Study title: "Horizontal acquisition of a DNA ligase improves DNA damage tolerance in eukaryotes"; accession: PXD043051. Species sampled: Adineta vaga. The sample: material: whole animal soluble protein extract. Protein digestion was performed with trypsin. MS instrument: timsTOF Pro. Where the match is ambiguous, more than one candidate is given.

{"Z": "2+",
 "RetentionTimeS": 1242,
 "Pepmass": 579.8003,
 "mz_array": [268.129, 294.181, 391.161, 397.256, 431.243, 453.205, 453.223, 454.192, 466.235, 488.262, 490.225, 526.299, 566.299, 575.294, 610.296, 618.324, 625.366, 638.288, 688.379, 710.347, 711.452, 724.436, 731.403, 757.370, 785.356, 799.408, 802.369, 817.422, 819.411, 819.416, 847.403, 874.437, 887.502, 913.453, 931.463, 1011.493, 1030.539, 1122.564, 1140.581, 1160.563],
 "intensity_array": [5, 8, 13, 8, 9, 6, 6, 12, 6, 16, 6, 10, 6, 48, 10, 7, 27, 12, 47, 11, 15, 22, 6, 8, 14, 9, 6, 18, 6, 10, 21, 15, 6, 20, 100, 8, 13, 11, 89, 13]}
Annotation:
294.181 y2
431.243 y3
488.262 y4
575.294 y5
688.379 y6
817.422 y7
874.437 y8
931.463 y9
466.235 y9²⁺
1030.539 y10
799.408 y7-H2O
913.453 y9-H2O
268.129 b3-NH3
453.205 b5-H2O
454.192 b5-NH3
566.299 b6-H2O
710.347 b8-H2O
847.403 b9-H2O
Candidate sequences: {"QVGGELSGHFK": "very high, 99%"}
Monoisotopic mass: 1157.5829 Da
Precursor mass error: +2.7 ppm
Explained intensity: 54%
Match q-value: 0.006
Observed mass: 1157.586 Da